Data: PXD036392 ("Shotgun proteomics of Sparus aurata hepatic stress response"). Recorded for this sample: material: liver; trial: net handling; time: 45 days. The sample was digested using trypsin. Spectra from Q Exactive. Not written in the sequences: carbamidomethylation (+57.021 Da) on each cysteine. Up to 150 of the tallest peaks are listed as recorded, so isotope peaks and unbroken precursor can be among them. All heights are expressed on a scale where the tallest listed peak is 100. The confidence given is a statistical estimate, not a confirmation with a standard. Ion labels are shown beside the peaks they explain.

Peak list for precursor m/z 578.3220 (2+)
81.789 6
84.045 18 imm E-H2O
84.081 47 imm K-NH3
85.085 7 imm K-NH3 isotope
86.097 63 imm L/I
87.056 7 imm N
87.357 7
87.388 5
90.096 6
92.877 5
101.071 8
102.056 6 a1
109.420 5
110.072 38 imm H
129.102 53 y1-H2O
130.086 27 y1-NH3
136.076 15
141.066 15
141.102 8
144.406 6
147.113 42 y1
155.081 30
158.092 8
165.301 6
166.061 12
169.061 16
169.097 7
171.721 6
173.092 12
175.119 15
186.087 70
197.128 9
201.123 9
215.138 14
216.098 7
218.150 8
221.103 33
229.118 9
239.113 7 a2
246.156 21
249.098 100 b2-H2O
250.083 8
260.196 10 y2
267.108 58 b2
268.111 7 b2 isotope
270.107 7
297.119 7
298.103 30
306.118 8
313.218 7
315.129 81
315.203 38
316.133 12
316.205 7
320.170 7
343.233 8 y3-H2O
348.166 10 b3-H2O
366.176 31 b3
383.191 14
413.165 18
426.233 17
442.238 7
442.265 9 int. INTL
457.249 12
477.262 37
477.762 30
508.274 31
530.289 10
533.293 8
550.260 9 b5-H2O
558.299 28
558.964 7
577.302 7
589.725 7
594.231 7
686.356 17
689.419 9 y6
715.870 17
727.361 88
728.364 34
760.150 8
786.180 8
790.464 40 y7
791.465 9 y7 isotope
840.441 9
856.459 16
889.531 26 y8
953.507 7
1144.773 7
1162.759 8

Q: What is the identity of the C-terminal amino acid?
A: That is lysine (K).

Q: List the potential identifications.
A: EHVTTINTLK
Reliability: very strong, 99%

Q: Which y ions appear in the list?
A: y1, y2, y6, y7 and y8.

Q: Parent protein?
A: Desmoplakin (DSP, A0A671Y523), residues 1452 to 1461.

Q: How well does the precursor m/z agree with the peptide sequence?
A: Since the calculated m/z is 578.3220, the error works out to -0.1 ppm.

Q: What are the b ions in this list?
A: b2 and b3.